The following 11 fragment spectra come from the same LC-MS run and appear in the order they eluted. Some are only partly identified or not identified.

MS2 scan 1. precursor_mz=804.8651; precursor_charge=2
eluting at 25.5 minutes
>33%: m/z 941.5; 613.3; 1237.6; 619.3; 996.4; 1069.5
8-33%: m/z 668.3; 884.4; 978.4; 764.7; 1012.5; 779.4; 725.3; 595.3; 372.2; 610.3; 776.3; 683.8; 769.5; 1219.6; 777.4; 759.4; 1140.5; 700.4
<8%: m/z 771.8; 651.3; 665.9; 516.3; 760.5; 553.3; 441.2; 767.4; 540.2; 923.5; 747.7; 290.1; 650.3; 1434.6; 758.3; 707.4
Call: GGQEPAGAGSPSPPEDR
Conf.: 99%
Also possible: none
Mass error: -1.2 ppm
Order not shown by the fragments: S10-P11, P14-E15
Peak identities:
- 290.1: y2 +DR
- 516.3: y4 +PE
- 613.3: y5 +P
- 700.4: y6 +S
- 884.4: y8 +SP
- 941.5: y9 +G
- 1012.5: y10 +A
- 1069.5: y11 +G
- 1140.5: y12 +A
- 1237.6: y13 +P
- 619.3: y13^2
- 683.8: y14^2 +E
- 747.7: y15^2 +Q
- 776.3: y16^2 +G
- 372.2: b4
- 540.2: b6 +PA
- 668.3: b8 +GA
- 725.3: b9 +G
- 996.4: b12 +SPS
- 1434.6: b16
- 595.3: y5-18
- 779.4: y7-18
- 923.5: y9-18
- 1219.6: y13-18
- 610.3: y13-18^2
- 767.4: y16-18^2
- 650.3: b8-18
- 651.3: b8-17
- 707.4: b9-18
- 978.4: b12-18
- 441.2: a5

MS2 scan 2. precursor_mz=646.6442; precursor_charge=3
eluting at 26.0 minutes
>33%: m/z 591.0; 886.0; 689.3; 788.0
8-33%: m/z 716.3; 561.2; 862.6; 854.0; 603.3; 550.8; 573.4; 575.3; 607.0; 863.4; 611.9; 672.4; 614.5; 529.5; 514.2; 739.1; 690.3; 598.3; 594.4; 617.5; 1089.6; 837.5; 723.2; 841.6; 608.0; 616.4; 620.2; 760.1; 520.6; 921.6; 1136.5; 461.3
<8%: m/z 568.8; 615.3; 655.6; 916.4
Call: LTSTSTSDTQNINNSAQR
Conf.: 90%
Also possible: none
Mass error: +1.1 ppm
Order not shown by the fragments: L1-T2, S3-Q10, S15-R18
Peak identities:
- 461.3: y4
- 575.3: y5 +N
- 689.3: y6 +N
- 916.4: y8 +NI
- 862.6: y16^2
- 1136.5: b11
- 568.8: b11^2
- 672.4: y6-17
- 616.4: b12-18^2
- 573.4: y10^2 or b6-18
- 690.3: y6+i

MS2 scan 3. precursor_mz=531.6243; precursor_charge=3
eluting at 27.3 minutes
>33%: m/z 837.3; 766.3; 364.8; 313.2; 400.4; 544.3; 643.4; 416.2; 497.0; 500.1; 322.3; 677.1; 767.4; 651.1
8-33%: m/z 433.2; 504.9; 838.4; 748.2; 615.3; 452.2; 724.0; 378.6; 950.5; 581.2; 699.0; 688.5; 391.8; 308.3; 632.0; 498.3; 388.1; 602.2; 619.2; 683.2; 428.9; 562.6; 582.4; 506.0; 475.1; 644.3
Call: RC[Carbamidomethyl]VKVLAGQEYAAK
Conf.: 99%
Also possible: none
Mass error: +0.4 ppm
Order not shown by the fragments: R1-V3, G8-Q9, Y11-A12
Peak identities:
- 452.2: y4
- 581.2: y5 +E
- 766.3: y7 +GQ
- 837.3: y8 +A
- 950.5: y9 +L
- 416.2: b3 +RC[Carbamidomethyl]V
- 544.3: b4 +K
- 643.4: b5 +V
- 322.3: b5^2
- 378.6: b6^2 +L
- 688.5: b12^2
- 724.0: b13^2 +A
- 388.1: a3
- 498.3: b9-17^2 or b9-18^2
- 644.3: b5+i
- 767.4: y7+i
- 838.4: y8+i

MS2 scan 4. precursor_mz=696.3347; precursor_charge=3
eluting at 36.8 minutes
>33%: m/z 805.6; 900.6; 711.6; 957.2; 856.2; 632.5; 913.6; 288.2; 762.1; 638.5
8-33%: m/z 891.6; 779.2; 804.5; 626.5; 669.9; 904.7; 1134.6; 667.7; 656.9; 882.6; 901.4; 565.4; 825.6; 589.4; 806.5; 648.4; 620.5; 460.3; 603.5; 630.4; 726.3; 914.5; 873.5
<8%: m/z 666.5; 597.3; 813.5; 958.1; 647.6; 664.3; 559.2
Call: SSSDTSTPEELKVHEGDLR
Conf.: 99%
Also possible: none
Mass error: +0.4 ppm
Order not shown by the fragments: P8-L11, E15-D17, L18-R19
Peak identities:
- 288.2: y2 +LR
- 589.4: y5 +EGD
- 726.3: y6 +H
- 825.6: y7 +V
- 711.6: y12^2
- 762.1: y13^2 +T
- 805.6: y14^2 +S
- 856.2: y15^2 +T
- 913.6: y16^2 +D
- 667.7: y18^3 +SS
- 565.4: b6
- 666.5: b7 +T
- 1134.6: b11
- 900.6: b17^2
- 904.7: y16-18^2
- 648.4: b7-18
- 891.6: b17-18^2
- 460.3: y4 or b5-18
- 638.5: y17^3 or b18^3
- 957.2: y17^2 or b18^2

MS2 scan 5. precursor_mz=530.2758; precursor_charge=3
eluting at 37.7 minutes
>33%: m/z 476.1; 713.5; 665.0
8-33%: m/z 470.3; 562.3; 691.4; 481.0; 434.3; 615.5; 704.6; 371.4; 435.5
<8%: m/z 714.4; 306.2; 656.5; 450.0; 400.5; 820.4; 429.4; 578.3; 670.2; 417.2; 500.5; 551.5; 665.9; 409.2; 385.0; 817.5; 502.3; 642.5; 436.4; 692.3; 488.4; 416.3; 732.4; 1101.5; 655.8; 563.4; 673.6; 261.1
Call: YPVKAPLEEQQMR
Conf.: 99%
Also possible: none
Mass error: -1.5 ppm
Order not shown by the fragments: A5-P6, M12-R13
Peak identities:
- 306.2: y2 +MR
- 434.3: y3 +Q
- 562.3: y4 +Q
- 691.4: y5 +E
- 820.4: y6 +E
- 1101.5: y9 +APL
- 551.5: y9^2
- 615.5: y10^2 +K
- 665.0: y11^2 +V
- 713.5: y12^2 +P
- 476.1: y12^3
- 261.1: b2 +YP
- 488.4: b4 +VK
- 656.5: b6 +AP
- 450.0: b8^2 +LE
- 578.3: b10^2 +EQ
- 642.5: b11^2 +Q
- 417.2: y3-17
- 704.6: y12-18^2
- 470.3: b4-18
- 563.4: y4+i
- 692.3: y5+i

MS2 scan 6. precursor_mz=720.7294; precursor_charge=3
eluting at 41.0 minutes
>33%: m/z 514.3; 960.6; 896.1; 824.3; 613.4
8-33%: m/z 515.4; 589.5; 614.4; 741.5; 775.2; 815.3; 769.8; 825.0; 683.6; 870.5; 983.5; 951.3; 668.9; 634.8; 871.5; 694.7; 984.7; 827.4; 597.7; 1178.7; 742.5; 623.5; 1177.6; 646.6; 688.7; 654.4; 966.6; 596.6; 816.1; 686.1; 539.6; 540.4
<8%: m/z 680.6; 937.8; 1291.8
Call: LKEHDQDVLVLEKVPAGNR
Conf.: 90%
Also possible: none
Mass error: -1.6 ppm
Order not shown by the fragments: L1-H4, Q6-V10, P15-R19
Peak identities:
- 514.3: y5
- 613.4: y6 +V
- 741.5: y7 +K
- 870.5: y8 +E
- 983.5: y9 +L
- 769.8: y14^2
- 827.4: y15^2 +D
- 1177.6: b10
- 824.3: b14^2
- 966.6: y9-17
- 1178.7: y11-17
- 589.5: b10^2 or y11-18^2
- 515.4: y5+i
- 742.5: y7+i

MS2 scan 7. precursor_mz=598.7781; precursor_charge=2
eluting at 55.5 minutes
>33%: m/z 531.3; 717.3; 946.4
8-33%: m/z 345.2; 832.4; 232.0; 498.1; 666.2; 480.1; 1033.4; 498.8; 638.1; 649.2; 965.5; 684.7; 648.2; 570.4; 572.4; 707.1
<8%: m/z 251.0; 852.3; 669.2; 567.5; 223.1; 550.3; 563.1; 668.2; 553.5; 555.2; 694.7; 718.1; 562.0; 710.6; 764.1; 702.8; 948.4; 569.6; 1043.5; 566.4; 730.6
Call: YSNDWWIGR
Conf.: 99%
Also possible: none
Mass error: +0.5 ppm
Order not shown by the fragments: G8-R9
Peak identities:
- 232.0: y2 +GR
- 345.2: y3 +I
- 531.3: y4 +W
- 717.3: y5 +W
- 832.4: y6 +D
- 946.4: y7 +N
- 1033.4: y8 +S
- 251.0: b2 +YS
- 480.1: b4 +ND
- 666.2: b5 +W
- 852.3: b6 +W
- 965.5: b7 +I
- 648.2: b5-18
- 649.2: b5-17
- 948.4: b7-17
- 223.1: a2
- 718.1: y5+i

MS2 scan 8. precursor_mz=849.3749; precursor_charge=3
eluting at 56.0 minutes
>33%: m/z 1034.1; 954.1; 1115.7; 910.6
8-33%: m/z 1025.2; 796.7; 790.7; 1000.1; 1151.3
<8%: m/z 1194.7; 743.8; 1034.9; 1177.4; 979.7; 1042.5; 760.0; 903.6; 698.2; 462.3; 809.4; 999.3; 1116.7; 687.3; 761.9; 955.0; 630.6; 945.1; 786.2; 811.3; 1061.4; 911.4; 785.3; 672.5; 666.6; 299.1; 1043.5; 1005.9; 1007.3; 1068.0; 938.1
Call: SASAYC[Carbamidomethyl]SPSLQAEMHMEQSLYR
Conf.: 99%
Also possible: none
Mass error: -0.3 ppm
Order not shown by the fragments: S1-A2, P8-R22
Peak identities:
- 910.6: y15^2
- 954.1: y16^2 +S
- 1034.1: y17^2 +C[Carbamidomethyl]
- 1115.7: y18^2 +Y
- 1151.3: y19^2 +A
- 796.7: y20^3 +S
- 1025.2: y17-18^2
- 790.7: y20-18^3
- 299.1: b4-18
- 462.3: b5-18

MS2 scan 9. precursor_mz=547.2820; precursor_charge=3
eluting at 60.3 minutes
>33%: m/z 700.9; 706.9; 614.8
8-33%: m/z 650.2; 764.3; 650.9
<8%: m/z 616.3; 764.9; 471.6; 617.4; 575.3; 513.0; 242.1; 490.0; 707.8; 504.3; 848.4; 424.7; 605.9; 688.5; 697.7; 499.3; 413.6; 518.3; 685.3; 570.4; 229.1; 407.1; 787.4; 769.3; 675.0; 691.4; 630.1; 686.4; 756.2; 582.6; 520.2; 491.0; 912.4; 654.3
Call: LGAVYTEGGFVEGVNK
Conf.: 80%
Also possible: none
Peak identities:
- 518.3: y10^2
- 650.2: y12^2 +YT
- 764.3: y15^2 +GAV
- 242.1: b3 +LGA
- 504.3: b5 +VY
- 848.4: b9

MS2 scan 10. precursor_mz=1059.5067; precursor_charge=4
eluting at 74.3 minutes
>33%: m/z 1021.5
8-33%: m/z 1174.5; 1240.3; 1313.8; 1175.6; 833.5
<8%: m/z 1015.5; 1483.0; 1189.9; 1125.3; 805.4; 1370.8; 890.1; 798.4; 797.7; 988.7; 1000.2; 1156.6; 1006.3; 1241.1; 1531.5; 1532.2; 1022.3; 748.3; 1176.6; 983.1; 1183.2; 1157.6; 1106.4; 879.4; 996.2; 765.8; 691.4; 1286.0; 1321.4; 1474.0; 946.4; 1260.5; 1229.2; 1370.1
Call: FILGEEDDSPAPPQLFTELDELLAVDGQEM[Oxidation]EWKETAR
Conf.: 90%
Also possible: none
Mass error: +0.9 ppm
Order not shown by the fragments: F1-S9, P10-A11, P13-L15, L19-L22, A24-V25, D26-R37
Peak identities:
- 748.3: y12^2
- 833.5: y14^2 +AV
- 890.1: y15^2 +L
- 1125.3: y19^2
- 1189.9: y20^2 +E
- 1240.3: y21^2 +T
- 1313.8: y22^2 +F
- 1483.0: y25^2 +PQL
- 1531.5: y26^2 +P
- 1021.5: y26^3
- 1006.3: b9
- 1174.5: b11 +PA
- 1156.6: b11-18
- 1157.6: b11-18+i
- 1175.6: b11+i

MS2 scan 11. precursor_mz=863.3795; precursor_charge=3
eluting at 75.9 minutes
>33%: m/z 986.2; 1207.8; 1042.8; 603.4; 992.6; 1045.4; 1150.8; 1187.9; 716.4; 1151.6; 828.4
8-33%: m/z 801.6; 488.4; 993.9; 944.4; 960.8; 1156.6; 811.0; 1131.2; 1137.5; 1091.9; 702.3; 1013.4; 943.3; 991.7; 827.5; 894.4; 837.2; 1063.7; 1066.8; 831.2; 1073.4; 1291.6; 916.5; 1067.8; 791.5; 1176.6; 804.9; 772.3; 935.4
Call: DVLDC[Carbamidomethyl]VVDEMDFSAM[Oxidation]ELDEALR
Conf.: 99%
Also possible: none
Mass error: +1.5 ppm
Order not shown by the fragments: D1-V2, C5-V6, M15-E16, L17-D18, E19-L21
Peak identities:
- 488.4: y4
- 716.4: y6 +LD
- 992.6: y8 +M[Oxidation]E
- 1063.7: y9 +A
- 1150.8: y10 +S
- 772.3: y13^2 +MDF
- 837.2: y14^2 +E
- 894.4: y15^2 +D
- 944.4: y16^2 +V
- 1073.4: y18^2 +C[Carbamidomethyl]V
- 1131.2: y19^2 +D
- 1187.9: y20^2 +L
- 702.3: b6
- 801.6: b7 +V
- 916.5: b8 +D
- 1045.4: b9 +E
- 1176.6: b10 +M
- 1291.6: b11 +D
- 1207.8: b21^2
- 827.5: y7-18
- 603.4: y5 or b5
- 1151.6: y10+i

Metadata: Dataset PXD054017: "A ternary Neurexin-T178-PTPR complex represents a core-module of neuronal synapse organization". Species listed for the study: Mus musculus and Rattus norvegicus. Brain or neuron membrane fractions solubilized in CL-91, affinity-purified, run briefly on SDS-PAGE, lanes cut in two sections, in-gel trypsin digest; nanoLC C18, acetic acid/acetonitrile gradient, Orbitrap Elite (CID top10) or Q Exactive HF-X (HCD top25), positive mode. Recorded for this sample: material: brain membrane fraction; genotype: NRX3 knockout; treatment: affinity purification with anti-NRX3; method: Orbitrap Elite, CID top10. Cleavage enzyme: trypsin. For these spectra the fragmentation method was CID. Expect fragment mass errors of up to 0.5 m/z.